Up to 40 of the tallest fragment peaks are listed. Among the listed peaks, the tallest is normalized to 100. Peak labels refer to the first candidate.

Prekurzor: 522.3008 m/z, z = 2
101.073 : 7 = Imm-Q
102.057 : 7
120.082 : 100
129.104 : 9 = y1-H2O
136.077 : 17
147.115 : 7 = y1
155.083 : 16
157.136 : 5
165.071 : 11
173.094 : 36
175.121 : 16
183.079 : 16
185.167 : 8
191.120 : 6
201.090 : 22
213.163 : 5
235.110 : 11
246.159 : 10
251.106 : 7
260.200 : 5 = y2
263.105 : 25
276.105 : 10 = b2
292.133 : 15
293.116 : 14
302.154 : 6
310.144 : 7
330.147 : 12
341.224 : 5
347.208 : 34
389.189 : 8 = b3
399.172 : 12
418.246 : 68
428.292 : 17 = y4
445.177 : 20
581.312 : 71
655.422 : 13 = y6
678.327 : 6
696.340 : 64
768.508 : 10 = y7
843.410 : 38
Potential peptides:
1. M[+15.9949]QIVQPALK: tentative
Observed mass: 1042.587 Da

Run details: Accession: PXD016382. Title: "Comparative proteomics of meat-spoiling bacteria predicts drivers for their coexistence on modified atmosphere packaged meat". Recorded for this sample: material: bacterial cells; medium: meat simulation medium; time: exponential growth phase. The proteins underwent trypsin digestion. Instrument: Q Exactive HF-X; fragmentation: HCD.